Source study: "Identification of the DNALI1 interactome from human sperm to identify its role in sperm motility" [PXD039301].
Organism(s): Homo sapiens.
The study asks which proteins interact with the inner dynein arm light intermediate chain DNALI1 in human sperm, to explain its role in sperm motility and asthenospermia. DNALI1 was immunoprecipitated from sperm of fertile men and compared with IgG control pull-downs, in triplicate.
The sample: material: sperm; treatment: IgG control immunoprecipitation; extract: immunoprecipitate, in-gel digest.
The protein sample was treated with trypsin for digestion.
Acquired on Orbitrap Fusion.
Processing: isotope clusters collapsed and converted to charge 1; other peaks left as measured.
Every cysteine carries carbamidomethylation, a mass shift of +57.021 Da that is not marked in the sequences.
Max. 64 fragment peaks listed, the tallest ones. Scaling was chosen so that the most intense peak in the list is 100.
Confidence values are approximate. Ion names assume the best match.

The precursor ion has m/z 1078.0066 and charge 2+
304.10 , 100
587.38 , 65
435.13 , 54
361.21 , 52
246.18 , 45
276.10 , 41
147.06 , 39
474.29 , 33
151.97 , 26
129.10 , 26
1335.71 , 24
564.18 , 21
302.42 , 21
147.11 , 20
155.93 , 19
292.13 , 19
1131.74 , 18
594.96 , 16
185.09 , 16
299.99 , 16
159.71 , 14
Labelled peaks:
147.11 y1 +K
246.18 y2 +V
361.21 y3 +D
474.29 y4 +L
587.38 y5 +L
1335.71 y11
304.10 b2 +CE(+14.02)
435.13 b3 +M
564.18 b4 +E
129.10 y1-H2O
276.10 a2
292.13 YQ internal
Peptide matches:
  CE(+14.02)MEQQSQEYQILLDVK: fairly high, 90%
Mods: methylation on E2 | Formula: C91H147N23O33S2 | Calculated monoisotopic mass: 2153.9973 Da | Bonds covered: 9 of 16 | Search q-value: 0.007 | Protein: Keratin, type I cytoskeletal 16 (KRT16, P08779) | Protein positions: 391-407 | Neutral mass: 2153.999 Da | Order taken from the database: C1-E2, S7-I12